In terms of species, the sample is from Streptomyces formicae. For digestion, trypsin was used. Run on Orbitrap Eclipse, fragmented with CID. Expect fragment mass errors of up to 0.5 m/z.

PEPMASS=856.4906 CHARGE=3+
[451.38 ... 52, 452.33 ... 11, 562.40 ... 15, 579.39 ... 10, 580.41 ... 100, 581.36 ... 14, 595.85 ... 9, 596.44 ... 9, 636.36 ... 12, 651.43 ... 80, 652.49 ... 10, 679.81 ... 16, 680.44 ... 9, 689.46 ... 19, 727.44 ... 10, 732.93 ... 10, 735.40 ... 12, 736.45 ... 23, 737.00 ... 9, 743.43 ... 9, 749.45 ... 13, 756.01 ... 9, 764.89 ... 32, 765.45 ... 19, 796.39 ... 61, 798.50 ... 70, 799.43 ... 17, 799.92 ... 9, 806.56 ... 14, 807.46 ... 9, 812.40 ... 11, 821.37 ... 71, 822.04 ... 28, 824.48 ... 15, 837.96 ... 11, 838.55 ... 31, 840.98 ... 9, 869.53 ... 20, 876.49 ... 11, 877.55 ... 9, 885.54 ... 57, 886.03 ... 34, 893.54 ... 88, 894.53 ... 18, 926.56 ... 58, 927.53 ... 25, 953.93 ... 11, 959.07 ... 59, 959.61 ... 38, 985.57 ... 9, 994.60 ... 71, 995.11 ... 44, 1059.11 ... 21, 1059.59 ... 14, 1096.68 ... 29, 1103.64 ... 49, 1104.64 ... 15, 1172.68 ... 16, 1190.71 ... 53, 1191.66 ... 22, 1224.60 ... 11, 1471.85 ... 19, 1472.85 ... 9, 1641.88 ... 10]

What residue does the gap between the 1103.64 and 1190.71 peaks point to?
Between the peaks lies a gap of 87.07, matching serine (S), for which the residue mass is 87.03.

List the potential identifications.
(+304.21)-TLTDGTPLSPALGIGAFAEK(+304.21) 0.99

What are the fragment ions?
451.38 -> y_1 +K(+304.21); 580.41 -> y_2 +E; 651.43 -> y_3 +A; 798.50 -> y_4 +F; 869.53 -> y_5 +A; 926.56 -> y_6 +G; 1096.68 -> y_8 +GI; 689.46 -> y_11(2+) +PAL; 732.93 -> y_12(2+) +S; 837.96 -> y_14(2+) +PL; 735.40 -> b_4; 893.54 -> b_6 +GT; 1103.64 -> b_8 +PL; 1190.71 -> b_9 +S; 679.81 -> b_11(2+) +PA; 1471.85 -> b_12 +L; 736.45 -> b_12(2+); 764.89 -> b_13(2+) +G; 1641.88 -> b_14 +I; 821.37 -> b_14(2+); 885.54 -> b_16(2+) +GA; 959.07 -> b_17(2+) +F; 994.60 -> b_18(2+) +A; 1059.11 -> b_19(2+) +E; 562.40 -> y_2-H2O; 1172.68 -> b_9-H2O; 727.44 -> b_12-H2O(2+); 756.01 -> b_13-H2O(2+); 840.98 -> b_15-H2O(2+); 985.57 -> b_18-H2O(2+); 876.49 -> b_16-H2O(2+) or b_6-NH3; 452.33 -> y_1 13C; 581.36 -> y_2 13C; 652.49 -> y_3 13C; 799.43 -> y_4 13C; 894.53 -> b_6 13C; 927.53 -> y_6 13C; 1104.64 -> b_8 13C; 1191.66 -> b_9 13C; 1472.85 -> b_12 13C

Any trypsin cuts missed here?
None.

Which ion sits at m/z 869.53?
The annotation at m/z 869.53 is y_5, which stands for the last 5 residues (AFAEK), charge 1+.

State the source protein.
Formaldehyde dehydrogenase MscR, NAD/mycothiol-dependent / S-nitrosomycothiol reductase MscR (KY5_1139, A0A291Q3T2), residues 118 to 137.